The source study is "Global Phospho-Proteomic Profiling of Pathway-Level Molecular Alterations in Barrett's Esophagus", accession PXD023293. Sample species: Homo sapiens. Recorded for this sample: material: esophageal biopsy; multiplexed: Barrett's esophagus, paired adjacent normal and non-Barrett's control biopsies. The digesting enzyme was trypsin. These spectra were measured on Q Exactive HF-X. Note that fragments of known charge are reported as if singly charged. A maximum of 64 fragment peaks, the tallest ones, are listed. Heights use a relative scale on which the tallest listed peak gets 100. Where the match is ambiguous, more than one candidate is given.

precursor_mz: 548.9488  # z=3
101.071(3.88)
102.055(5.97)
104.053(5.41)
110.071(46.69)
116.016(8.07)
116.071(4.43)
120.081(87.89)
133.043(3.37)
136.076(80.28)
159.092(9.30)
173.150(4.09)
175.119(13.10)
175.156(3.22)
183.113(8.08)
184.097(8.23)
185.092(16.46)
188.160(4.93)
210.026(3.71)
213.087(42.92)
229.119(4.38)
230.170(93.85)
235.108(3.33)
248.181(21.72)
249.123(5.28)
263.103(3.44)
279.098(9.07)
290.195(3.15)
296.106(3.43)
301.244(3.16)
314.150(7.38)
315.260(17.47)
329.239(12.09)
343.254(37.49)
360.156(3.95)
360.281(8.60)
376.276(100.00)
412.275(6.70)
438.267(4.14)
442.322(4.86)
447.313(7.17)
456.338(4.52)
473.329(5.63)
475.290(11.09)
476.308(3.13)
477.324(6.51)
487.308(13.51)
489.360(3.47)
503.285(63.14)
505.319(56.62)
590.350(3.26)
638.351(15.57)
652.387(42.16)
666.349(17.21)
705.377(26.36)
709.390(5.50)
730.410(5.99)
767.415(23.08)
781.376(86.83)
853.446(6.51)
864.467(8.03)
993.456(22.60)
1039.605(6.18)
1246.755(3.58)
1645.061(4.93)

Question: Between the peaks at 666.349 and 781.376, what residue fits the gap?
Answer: Gap of 115.027 observed, consistent with residue mass 115.027 for aspartate (D).

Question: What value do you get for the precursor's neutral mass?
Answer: 1643.825 Da, obtained as 3 × (m/z − 1.00728).

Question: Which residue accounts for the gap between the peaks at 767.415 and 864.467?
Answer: The spacing comes out at 97.052. That corresponds to proline (P), residue mass 97.053.

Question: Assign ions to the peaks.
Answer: 102.055 is Imm-E, 120.081 is Imm-F, 133.043 is Imm-C(cam), 136.076 is Imm-Y, 185.092 is DP-CO internal, 213.087 is DP internal, 230.170 is cleaved tag, 235.108 is DF-CO internal, 263.103 is DF internal, 279.098 is YD internal, 315.260 is a1, 343.254 is b1, 360.156 is PDF internal, 376.276 is y1, 475.290 is a2, 487.308 is y2-H2O, 503.285 is b2, 505.319 is y2, 638.351 is a3, 652.387 is y3, 666.349 is b3, 767.415 is y4, 781.376 is b4, 864.467 is y5, 993.456 is b6

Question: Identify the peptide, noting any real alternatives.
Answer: [TMT6plex]-LC[Carbamidomethyl]YDPDFEK[TMT6plex] (99%)

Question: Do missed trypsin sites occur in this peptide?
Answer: None were missed.